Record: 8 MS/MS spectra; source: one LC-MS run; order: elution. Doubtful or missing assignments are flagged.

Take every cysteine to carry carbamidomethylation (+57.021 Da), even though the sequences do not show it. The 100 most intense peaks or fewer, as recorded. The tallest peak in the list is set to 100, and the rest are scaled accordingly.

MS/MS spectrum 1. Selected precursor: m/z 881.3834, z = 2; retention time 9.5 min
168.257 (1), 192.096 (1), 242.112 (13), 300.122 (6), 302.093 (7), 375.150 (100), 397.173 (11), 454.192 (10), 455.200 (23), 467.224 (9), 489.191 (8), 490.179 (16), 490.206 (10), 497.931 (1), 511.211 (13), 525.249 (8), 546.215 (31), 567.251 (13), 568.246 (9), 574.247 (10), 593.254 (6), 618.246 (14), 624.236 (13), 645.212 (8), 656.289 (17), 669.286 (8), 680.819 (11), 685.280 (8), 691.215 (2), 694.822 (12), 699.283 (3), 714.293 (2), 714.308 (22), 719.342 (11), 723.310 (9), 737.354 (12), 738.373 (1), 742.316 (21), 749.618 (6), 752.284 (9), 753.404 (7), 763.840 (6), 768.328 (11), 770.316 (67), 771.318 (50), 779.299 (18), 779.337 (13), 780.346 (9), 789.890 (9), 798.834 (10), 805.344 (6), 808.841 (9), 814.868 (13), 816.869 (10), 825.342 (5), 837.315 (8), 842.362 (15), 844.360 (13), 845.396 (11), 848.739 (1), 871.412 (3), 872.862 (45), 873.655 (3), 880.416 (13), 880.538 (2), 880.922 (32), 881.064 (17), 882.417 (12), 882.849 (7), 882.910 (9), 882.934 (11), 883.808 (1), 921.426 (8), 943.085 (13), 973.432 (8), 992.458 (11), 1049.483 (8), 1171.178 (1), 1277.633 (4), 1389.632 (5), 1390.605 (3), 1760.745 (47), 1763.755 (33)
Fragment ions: -
Possible identities: unknown
Observed mass: 1760.752 Da

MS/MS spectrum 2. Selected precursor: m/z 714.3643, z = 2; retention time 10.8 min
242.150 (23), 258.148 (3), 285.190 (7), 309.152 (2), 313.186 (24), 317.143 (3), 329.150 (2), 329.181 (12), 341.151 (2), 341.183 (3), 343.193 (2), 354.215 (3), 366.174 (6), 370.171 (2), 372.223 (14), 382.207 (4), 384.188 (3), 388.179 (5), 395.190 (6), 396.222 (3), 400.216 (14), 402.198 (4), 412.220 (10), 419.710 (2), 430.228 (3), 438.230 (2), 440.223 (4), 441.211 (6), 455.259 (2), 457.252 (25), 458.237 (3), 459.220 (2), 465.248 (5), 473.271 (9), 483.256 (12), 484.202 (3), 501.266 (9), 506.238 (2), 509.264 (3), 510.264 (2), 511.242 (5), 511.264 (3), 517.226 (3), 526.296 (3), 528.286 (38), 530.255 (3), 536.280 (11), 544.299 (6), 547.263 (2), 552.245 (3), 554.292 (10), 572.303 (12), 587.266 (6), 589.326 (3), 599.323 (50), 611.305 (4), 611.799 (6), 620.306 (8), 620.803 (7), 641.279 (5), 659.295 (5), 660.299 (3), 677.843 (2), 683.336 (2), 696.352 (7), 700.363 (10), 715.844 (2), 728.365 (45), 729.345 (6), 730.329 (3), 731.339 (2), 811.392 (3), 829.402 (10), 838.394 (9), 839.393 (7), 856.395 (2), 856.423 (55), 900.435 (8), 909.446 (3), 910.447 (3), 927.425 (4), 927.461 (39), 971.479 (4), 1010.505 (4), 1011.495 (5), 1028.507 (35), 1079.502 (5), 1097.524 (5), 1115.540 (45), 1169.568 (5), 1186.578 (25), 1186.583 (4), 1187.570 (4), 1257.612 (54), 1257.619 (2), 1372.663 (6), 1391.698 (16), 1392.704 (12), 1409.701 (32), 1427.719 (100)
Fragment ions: -
Possible identities: unassigned
Observed mass: 1426.714 Da

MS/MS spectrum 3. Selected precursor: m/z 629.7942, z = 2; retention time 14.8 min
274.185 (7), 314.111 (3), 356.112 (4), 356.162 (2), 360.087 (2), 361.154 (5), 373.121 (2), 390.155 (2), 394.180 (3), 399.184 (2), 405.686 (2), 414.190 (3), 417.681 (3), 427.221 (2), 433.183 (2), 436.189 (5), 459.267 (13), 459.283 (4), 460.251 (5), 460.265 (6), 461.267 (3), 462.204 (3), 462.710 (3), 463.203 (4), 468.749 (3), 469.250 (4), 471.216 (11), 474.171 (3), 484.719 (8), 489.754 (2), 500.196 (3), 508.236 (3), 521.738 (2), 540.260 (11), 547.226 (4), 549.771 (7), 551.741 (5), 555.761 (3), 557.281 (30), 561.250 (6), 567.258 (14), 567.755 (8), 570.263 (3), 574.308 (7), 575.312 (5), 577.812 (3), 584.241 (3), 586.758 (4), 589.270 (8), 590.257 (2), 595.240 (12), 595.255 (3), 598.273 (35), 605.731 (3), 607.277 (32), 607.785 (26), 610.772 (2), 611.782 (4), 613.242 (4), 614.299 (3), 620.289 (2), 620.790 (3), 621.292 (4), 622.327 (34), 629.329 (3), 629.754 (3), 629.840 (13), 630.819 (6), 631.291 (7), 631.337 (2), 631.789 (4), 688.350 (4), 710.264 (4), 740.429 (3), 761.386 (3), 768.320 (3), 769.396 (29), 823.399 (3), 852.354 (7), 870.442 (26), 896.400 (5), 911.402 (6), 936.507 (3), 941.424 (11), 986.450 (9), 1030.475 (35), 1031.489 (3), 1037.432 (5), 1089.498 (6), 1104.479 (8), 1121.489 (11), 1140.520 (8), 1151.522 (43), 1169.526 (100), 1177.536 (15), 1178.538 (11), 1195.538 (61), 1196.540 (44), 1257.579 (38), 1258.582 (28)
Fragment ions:
- a3, 361.154
- y4, 459.267
- precursor-H2O^2, 620.790
- precursor-H2O^2 13C, 621.292
- y5, 622.327
- y6, 769.396
- y7, 870.442
- y8, 1030.475
- precursor, 1258.582
Possible identities:
1. VECTFYGNLR [favoured, 80%]
Observed mass: 1257.574 Da

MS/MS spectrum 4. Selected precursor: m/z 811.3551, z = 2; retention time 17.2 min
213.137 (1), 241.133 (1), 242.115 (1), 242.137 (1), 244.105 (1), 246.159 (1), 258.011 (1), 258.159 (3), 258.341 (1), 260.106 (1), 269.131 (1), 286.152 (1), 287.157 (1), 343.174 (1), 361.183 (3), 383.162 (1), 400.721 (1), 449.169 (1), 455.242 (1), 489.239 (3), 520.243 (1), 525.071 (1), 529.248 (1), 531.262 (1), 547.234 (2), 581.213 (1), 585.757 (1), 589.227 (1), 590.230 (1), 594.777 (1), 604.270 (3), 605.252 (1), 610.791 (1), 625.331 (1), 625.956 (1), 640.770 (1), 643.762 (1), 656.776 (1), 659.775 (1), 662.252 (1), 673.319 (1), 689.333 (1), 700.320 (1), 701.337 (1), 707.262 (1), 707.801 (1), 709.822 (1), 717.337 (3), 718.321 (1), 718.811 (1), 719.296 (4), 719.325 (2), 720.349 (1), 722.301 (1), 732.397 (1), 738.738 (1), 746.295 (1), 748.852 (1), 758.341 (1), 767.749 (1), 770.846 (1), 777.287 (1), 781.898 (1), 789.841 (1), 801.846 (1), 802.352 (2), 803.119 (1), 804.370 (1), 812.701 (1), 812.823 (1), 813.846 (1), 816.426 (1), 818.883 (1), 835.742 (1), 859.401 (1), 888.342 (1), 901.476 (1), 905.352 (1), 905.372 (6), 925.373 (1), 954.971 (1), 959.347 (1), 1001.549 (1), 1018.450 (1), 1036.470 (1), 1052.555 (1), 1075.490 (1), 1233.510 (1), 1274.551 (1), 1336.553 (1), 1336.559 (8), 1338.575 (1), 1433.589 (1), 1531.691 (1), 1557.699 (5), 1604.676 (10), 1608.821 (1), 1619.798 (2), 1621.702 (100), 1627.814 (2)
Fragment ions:
- b5, 604.270
- y6, 605.252
- y7, 719.296
- precursor-H2O^2, 802.352
- y10, 1018.450
- precursor, 1621.702
Possible identities:
1. MIMNNTTPNSGNDGR [uncertain, 45%]
Observed mass: 1620.696 Da

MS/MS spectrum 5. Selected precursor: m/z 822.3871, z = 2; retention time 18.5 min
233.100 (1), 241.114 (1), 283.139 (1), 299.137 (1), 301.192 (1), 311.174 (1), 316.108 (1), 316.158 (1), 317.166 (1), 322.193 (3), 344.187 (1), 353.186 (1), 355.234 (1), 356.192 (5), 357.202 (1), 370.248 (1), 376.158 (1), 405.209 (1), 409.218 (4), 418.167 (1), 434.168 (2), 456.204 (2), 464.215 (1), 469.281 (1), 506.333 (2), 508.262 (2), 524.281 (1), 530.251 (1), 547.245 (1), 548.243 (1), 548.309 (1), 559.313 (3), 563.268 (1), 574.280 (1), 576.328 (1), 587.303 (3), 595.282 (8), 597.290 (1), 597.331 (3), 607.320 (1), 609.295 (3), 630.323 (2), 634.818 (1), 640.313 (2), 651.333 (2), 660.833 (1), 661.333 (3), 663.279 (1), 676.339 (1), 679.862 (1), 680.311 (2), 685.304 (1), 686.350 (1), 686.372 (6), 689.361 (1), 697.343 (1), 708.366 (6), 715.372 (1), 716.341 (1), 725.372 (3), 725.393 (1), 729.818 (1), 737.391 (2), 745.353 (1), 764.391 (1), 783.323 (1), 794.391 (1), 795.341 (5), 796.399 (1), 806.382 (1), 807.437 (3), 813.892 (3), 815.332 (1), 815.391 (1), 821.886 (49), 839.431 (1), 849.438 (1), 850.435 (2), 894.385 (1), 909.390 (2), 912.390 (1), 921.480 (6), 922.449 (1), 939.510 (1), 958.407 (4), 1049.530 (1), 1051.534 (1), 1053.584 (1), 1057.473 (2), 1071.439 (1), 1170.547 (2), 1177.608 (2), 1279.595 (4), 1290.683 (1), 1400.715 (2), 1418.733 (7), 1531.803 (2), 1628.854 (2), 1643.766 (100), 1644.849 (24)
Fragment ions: -
Possible identities: unknown
Observed mass: 1642.760 Da

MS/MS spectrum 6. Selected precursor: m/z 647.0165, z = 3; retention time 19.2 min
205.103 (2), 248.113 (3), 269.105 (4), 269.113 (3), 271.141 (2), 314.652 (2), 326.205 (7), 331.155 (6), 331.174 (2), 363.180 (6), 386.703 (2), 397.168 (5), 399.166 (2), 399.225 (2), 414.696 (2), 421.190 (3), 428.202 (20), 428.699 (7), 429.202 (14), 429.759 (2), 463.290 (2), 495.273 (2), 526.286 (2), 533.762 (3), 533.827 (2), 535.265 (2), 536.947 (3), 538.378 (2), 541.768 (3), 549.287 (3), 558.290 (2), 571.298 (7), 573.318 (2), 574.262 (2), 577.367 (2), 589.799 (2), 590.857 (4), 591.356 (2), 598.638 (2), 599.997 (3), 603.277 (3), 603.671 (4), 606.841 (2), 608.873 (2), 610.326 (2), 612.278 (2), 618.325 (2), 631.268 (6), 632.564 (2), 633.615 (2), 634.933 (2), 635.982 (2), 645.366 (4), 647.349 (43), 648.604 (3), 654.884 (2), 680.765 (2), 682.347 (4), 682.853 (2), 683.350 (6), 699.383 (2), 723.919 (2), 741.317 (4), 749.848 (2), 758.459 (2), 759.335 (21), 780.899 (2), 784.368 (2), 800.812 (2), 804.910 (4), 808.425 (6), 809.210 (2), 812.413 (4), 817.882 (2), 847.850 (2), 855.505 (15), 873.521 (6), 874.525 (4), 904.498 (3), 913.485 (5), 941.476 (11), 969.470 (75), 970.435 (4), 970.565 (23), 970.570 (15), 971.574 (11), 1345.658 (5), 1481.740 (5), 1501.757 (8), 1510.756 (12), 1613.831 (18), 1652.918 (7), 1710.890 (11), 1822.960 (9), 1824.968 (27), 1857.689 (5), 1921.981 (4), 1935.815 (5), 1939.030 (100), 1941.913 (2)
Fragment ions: -
Possible identities: unassigned
Observed mass: 1938.028 Da

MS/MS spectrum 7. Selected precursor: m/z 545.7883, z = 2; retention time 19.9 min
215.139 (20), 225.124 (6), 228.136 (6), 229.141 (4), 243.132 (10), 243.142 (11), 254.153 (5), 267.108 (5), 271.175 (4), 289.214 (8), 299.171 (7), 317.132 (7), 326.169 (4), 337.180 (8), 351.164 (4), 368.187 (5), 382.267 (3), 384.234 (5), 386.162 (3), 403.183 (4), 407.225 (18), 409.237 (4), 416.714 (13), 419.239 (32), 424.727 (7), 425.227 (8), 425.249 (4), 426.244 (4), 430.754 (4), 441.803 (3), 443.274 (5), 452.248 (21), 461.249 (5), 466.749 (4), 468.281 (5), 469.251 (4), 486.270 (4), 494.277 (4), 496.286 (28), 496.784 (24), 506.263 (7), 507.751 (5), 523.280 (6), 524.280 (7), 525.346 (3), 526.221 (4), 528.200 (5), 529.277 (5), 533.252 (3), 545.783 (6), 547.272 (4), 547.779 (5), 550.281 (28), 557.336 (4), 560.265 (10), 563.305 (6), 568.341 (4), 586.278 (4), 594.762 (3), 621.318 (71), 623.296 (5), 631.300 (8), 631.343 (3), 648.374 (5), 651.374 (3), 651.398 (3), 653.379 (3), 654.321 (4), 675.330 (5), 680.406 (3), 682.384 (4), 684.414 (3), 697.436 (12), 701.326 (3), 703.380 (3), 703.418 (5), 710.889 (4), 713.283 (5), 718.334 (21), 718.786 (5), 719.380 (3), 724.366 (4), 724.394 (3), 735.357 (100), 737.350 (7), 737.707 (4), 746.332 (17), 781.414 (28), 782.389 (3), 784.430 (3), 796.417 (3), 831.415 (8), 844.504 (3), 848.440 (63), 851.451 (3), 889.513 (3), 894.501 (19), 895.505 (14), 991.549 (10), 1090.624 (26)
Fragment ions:
- a2, 215.139
- b2-H2O, 225.124
- b2, 243.132
- y2-NH3, 271.175
- internal LNA, 299.171
- y6^2, 368.187
- y3, 419.239
- y7^2, 424.727
- b4-H2O, 452.248
- b5-H2O, 523.280
- b5-NH3, 524.280
- y4-NH3, 533.252
- y4, 550.281
- y5, 621.318
- b6-H2O, 654.321
- y6-NH3, 718.334
- y6, 735.357
- y7-NH3, 831.415
- y7, 848.440
Possible identities:
1. ELLNAMMIR [probable, 95%]
Theoretical neutral mass: 1089.5675 Da
Explained intensity: 44%
Backbone bonds with an ion: 5 of 8
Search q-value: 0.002
Observed mass: 1089.562 Da
Stretches of unproven order: E1-L2, M7-R9
Likely interfering peptide: VPIGGFLPYK (2+), giving y3 407.225, y6 724.394, y7 781.414, y8 894.501, y9 991.549

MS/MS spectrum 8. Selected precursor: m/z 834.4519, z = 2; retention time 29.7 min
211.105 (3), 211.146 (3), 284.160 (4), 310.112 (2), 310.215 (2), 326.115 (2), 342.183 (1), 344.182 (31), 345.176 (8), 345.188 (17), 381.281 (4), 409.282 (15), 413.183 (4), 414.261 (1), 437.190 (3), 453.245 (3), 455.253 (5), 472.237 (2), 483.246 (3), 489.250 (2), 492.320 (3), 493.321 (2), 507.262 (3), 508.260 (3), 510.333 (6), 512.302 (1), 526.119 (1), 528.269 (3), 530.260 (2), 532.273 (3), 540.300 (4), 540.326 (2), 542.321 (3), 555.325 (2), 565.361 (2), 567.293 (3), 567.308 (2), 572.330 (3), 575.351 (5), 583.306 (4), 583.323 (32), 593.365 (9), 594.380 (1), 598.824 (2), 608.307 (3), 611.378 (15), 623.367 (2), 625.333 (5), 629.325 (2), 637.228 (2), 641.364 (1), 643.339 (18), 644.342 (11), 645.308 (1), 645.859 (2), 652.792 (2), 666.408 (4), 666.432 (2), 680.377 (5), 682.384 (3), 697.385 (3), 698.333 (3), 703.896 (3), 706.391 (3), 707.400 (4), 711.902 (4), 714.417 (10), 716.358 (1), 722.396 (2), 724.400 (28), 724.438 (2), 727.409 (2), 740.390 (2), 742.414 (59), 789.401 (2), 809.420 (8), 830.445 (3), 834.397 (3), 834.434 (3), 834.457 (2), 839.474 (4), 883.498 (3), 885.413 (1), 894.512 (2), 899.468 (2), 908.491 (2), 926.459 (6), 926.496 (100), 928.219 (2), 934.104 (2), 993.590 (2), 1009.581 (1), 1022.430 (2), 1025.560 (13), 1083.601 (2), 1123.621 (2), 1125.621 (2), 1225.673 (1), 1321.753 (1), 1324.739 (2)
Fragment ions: -
Possible identities: no reliable match
Observed mass: 1666.889 Da

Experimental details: This sample is of Akkermansia muciniphila ATCC BAA-835 origin. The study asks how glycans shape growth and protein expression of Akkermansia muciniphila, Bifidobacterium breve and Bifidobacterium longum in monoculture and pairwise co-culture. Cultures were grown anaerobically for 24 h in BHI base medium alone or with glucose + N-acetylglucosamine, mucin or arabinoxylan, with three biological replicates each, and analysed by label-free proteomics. Sample details: strain: ATCC BAA-835; treatment: monoculture; medium: BHI base medium; material: cell pellet; time: 24 h. For digestion, trypsin was used. Tandem mass spectra were obtained on timsTOF Pro.